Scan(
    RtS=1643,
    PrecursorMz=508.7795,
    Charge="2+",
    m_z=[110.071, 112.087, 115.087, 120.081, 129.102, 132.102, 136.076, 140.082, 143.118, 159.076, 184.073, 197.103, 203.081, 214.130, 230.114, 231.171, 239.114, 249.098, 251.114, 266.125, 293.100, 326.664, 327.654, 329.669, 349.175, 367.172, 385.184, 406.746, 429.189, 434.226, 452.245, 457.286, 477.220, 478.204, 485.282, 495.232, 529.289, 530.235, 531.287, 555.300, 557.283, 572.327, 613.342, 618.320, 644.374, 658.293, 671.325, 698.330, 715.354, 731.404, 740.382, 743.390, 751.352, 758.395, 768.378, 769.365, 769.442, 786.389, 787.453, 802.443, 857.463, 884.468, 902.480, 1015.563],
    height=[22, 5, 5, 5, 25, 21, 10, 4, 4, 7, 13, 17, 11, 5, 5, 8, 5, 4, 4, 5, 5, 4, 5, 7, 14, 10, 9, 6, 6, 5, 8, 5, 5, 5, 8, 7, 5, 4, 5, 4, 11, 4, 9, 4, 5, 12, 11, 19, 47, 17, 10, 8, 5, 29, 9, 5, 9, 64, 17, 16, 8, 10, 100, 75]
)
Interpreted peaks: 132.10 [y1] | 231.17 [y2] | 557.28 [b4] | 329.67 [b5++] | 715.35 [b6] | 786.39 [b7] | 698.33 [b6-NH3] | 349.18 [b6-H2O++] | 768.38 [b7-H2O] | 769.37 [b7-NH3] | 385.18 [b7-NH3++] | 434.23 [b8-H2O++] | 529.29 [a4] | 758.40 [a7] | 230.11 [internal TGA] | 367.17 [internal QHT] | 429.19 [internal YQH] | 530.24 [internal YQHT] | 110.07 [immonium H] | 136.08 [immonium Y]
Ranking: {"KYQHTGAVL": "99%"}
Molecular formula: C46H73N13O13
Calculated mass: 1015.5451 Da
Error: -0.6 ppm
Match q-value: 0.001
Species: Homo sapiens
Precursor neutral mass: 1015.544 Da
Looks chimeric with: GRASIQRDL (2+), giving 214.13 [b2] | 485.28 [b5] | 531.29 [y4] | 613.34 [b6] | 644.37 [y5] | 731.40 [y6] | 769.44 [b7] | 802.44 [y7] | 884.47 [b8]

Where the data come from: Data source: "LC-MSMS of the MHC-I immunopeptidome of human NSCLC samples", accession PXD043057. In terms of species, the sample is from Homo sapiens. The sample: material: lung tumor tissue; clinical group: non-small cell lung carcinoma; extract: MHC class I immunoprecipitation (W6/32), eluted peptides. Which protease was used? None; the peptides were measured undigested. The instrument was orbitrap.